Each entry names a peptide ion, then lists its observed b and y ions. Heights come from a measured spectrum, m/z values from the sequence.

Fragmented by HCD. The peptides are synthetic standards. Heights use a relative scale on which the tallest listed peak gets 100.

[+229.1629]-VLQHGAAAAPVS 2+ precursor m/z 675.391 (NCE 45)
> 977.573(2) b8
> 906.536(8) b7
> 835.499(8) b6
> 764.462(8) b5
> 707.440(6) b4
> 570.381(80) b3
> 489.290(4) b8^2+
> 453.772(38) b7^2+
> 442.323(36) b2
> 418.253(100) b6^2+
> 329.239(28) b1
> 302.171(16) y3
> 205.118(8) y2

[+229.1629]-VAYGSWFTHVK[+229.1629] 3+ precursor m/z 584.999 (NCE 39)
> 1141.588(6) b8
> 1040.540(13) b7
> 893.472(31) b6
> 860.519(11) y5
> 713.451(27) y4
> 707.393(54) b5
> 620.361(22) b4
> 612.403(34) y3
> 563.339(11) b3
> 475.344(87) y2
> 400.276(18) b2
> 376.276(100) y1
> 357.229(11) y4^2+
> 329.239(15) b1
> 306.705(32) y3^2+

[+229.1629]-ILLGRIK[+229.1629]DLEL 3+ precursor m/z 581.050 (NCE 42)
> 1285.804(3) y9
> 959.597(10) y6
> 846.513(13) y5
> 699.948(39) y10^2+
> 684.461(6) b8^2+
> 643.406(16) y9^2+
> 626.444(19) b4
> 586.864(10) y8^2+
> 569.422(45) b3
> 456.338(100) b2
> 391.776(26) b5^2+
> 343.254(74) b1
> 261.145(3) y2
> 132.102(16) y1

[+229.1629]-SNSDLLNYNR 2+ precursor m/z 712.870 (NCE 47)
> 994.495(1) y8
> 973.515(4) b7
> 907.463(1) y7
> 859.472(6) b6
> 792.436(15) y6
> 746.388(26) b5
> 679.352(3) y5
> 633.304(100) b4
> 566.268(5) y4
> 518.277(7) b3
> 452.225(8) y3
> 431.245(10) b2
> 317.202(16) b1
> 289.162(9) y2
> 175.119(51) y1

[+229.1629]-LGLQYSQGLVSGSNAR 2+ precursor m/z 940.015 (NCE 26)
> 1704.912(18) b15
> 1536.776(70) y15
> 1519.832(6) b13
> 1479.755(18) y14
> 1375.778(16) b11
> 1366.671(46) y13
> 1288.746(47) b10
> 1238.612(55) y12
> 1189.678(36) b9
> 1075.549(59) y11
> 1019.572(35) b7
> 988.517(22) y10
> 860.458(45) y9
> 804.482(51) b5
> 690.353(27) y7
> 641.418(76) b4
> 591.284(47) y6
> 513.360(63) b3
> 504.252(17) y5
> 447.231(5) y4
> 400.276(36) b2
> 360.199(6) y3
> 343.254(100) b1
> 246.156(8) y2
> 175.119(41) y1

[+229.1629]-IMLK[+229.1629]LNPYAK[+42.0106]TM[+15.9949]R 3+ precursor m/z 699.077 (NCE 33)
> 1171.764(2) b6
> 1151.588(1) y9
> 1038.504(3) y8
> 961.056(2) b12^2+
> 924.461(10) y7
> 887.539(5) b11^2+
> 876.989(6) y12^2+
> 837.015(8) b10^2+
> 811.469(2) y11^2+
> 754.926(2) y10^2+
> 751.962(14) b9^2+
> 716.444(12) b8^2+
> 634.912(4) b7^2+
> 593.308(1) y4
> 587.379(15) b3
> 586.385(100) b6^2+
> 529.364(24) b5^2+
> 474.295(6) b2
> 472.822(24) b4^2+
> 462.734(5) y7^2+
> 423.202(1) y3
> 343.254(16) b1
> 175.119(13) y1